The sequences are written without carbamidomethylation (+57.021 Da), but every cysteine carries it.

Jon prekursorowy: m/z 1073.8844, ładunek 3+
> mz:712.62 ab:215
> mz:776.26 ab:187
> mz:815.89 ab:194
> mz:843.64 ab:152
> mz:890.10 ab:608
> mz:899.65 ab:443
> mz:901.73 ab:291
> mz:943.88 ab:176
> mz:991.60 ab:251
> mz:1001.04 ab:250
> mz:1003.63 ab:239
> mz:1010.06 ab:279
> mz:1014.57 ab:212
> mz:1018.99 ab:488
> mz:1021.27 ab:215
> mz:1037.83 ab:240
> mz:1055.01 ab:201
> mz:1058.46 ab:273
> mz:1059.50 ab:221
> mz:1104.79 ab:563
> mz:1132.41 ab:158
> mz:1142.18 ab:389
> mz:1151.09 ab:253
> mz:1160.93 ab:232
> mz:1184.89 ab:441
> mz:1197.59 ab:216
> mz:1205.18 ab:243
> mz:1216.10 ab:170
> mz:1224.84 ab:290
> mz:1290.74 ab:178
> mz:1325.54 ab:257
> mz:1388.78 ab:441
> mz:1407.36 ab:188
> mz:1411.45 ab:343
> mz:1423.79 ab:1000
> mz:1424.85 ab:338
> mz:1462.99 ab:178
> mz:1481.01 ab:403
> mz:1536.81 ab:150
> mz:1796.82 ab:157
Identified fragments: [(712.62, "y(14)^2+"), (890.10, "b(16)-H2O^2+"), (901.73, "y(8)"), (991.60, "b(9)"), (1014.57, "y(9)"), (1104.79, "b(10)"), (1184.89, "y(11)"), (1224.84, "b(23)^2+"), (1388.78, "b(26)^2+"), (1423.79, "y(14)"), (1424.85, "y(14) isotope"), (1481.01, "b(28)^2+"), (1796.82, "b(16)")]
Peptide call: SGEEGRFIDLTTTCTQPAALGIEEAQALLK
Confidence: probable
Calculated monoisotopic mass: 3218.6129 Da
Matched intensity: 44%
Bond coverage: 9 of 29
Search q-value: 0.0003
Taxon: Rhizobium leguminosarum
Neutral mass: 3218.631 Da

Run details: Proteolysis: trypsin. How were the spectra acquired? On LTQ Orbitrap, using CID. Low-resolution MS/MS; allow 0.5 m/z on fragment masses.